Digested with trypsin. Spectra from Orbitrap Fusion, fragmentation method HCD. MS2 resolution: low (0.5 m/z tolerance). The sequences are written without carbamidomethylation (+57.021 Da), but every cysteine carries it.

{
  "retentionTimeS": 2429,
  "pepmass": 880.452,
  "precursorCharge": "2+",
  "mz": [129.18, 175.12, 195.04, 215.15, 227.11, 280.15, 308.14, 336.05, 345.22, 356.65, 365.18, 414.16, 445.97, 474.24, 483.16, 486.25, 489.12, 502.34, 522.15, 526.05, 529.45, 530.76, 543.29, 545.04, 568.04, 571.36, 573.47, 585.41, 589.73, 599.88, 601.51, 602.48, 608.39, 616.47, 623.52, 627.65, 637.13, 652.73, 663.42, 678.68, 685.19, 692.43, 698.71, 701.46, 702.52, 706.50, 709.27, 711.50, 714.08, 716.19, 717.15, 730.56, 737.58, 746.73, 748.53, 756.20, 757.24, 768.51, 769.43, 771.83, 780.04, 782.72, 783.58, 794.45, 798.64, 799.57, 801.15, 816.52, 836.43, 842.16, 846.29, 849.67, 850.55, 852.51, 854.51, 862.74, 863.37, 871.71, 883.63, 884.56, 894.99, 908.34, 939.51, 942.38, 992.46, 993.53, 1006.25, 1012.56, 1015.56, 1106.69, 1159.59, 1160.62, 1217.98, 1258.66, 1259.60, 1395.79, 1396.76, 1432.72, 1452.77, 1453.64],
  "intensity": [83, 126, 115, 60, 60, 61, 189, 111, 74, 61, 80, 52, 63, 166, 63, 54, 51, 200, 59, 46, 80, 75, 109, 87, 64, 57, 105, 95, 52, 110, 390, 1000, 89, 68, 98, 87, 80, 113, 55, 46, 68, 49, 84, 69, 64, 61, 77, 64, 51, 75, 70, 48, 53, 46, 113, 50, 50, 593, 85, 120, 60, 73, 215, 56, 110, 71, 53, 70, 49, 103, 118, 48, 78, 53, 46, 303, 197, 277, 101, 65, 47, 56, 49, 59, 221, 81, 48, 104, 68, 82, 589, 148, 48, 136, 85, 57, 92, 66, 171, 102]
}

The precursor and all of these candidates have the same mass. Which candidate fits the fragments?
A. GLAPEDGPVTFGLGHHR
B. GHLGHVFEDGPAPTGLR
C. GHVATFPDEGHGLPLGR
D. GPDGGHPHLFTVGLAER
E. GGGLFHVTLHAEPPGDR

B, i.e. GHLGHVFEDGPAPTGLR. The matched b and y ions number 5 for A, 23 for B, 8 for C, 7 for D and 3 for E.

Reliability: secure
Peak labels: y1 (175.12) | b2 (195.04) | a3 (280.15) | b3 (308.14) | y3 (345.22) | b4 (365.18) | a5 (474.24) | b5 (502.34) | y5 (543.29) | b6 (601.51) | y13++ (698.71) | y7 (711.50) | b7 (748.53) | y8 (768.51) | y8 isotope (769.43) | y15++ (783.58) | p-H2O++ (871.71) | b9 (992.46) | b9 isotope (993.53) | y10 (1012.56) | y11 (1159.59) | y11 isotope (1160.62) | y12 (1258.66) | y12 isotope (1259.60) | y13 (1395.79) | y14 (1452.77) | y14 isotope (1453.64)